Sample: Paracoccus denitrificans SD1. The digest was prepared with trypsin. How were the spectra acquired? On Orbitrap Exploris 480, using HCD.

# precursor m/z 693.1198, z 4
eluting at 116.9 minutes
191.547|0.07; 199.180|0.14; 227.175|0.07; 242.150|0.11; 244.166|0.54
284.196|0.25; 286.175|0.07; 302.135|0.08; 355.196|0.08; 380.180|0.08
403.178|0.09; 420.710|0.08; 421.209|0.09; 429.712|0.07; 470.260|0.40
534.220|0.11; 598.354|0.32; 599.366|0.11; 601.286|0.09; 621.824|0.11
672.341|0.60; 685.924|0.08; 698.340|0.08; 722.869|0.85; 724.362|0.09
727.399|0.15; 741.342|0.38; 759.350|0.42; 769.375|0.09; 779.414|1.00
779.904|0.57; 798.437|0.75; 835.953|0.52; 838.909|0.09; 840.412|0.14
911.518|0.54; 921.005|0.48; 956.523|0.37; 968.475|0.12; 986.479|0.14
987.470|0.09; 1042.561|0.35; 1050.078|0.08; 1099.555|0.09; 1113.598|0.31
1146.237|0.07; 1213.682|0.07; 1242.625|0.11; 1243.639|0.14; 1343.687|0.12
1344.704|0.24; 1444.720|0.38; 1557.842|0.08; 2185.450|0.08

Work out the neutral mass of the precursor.
2768.450 Da, from (m/z − 1.00728) × 4.

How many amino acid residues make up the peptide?
27 amino acid residues.

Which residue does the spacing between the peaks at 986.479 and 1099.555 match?
The gap equals 113.076 and corresponds to leucine or isoleucine (L/I), which has a residue mass of 113.084.

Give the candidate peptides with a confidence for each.
TALEDAASVAGLLITTEAMIAEKPEPK (confidence 0.99)

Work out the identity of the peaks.
y2 +PK (244.166) | y4 +PE (470.260) | y5 +K (598.354) | y6 +E (727.399) | y7 +A (798.437) | y8 +I (911.518) | y9 +M (1042.561) | y10 +A (1113.598) | y11 +E (1242.625) | y11 2+ (621.824) | y12 +T (1343.687) | y12 2+ (672.341) | y13 +T (1444.720) | y13 2+ (722.869) | y14 2+ +I (779.414) | y15 2+ +L (835.953) | y17 2+ +GL (921.005) | y18 2+ +A (956.523) | b3 +TAL (286.175) | b6 +EDA (601.286) | b8 +AS (759.350) | b11 +VAG (986.479) | b12 +L (1099.555) | y3-H2O (355.196) | b8-H2O (741.342) | b9-H2O (840.412) | b11-H2O (968.475) | int(LL-CO) (199.180) | int(LL) (227.175) | int(AGL) (242.150) | int(GLL) (284.196) | int(TEA) (302.135) | y11 isotope (1243.639)

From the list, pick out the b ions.
b3, b6, b8, b11 and b12.

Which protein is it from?
Chaperonin GroEL (groEL1, A1B877), residues 503 to 529.

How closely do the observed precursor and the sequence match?
m/z (calc) = 693.1202; error = -0.6 ppm.

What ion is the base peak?
What appears at m/z 779.414 is y14 2+, namely the last 14 residues (ITTEAMIAEKPEPK), charge 2+.